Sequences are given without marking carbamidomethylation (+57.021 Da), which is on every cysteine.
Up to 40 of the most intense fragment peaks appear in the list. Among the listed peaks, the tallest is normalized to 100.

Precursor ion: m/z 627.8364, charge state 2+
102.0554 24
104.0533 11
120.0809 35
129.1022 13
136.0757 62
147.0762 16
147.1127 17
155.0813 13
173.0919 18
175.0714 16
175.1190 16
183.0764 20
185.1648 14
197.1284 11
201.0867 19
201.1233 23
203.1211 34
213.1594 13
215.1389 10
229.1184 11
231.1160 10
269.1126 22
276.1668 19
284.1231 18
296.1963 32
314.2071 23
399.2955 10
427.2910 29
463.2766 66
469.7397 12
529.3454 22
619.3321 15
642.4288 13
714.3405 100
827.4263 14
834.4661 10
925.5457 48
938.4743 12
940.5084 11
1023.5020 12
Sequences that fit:
* EAEPGELGIALR (strong)
PTMs: none; Theoretical neutral mass: 1253.6616 Da; Mass error: -2.6 ppm; Intensity explained: 29%; Backbone bonds with an ion: 5 of 11; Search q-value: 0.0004; Protein match: Ephrin-B3 (EFNB3, Q15768); Stretches of unproven order: E1-A2, P4-E6, G8-L11
Interpreted peaks:
175.1190  y1
529.3454  y5
642.4288  y6
925.5457  y9
463.2766  y9++
201.0867  b2
183.0764  b2-H2O
102.0554  a1
173.0919  a2
284.1231  internal-EPG

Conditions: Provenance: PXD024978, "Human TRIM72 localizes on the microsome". The sample originates from Homo sapiens. Conditions of this sample: strain: HEK293T; material: TRIM72-bound microvesicle fraction (size exclusion chromatography); genotype: overexpression of 2xStrep-tagged human TRIM72; time: 48 h after transfection; extract: streptactin affinity purification and size exclusion fraction, FASP digest. Proteins were digested with trypsin. Mass spectrometer Q Exactive, fragmentation HCD.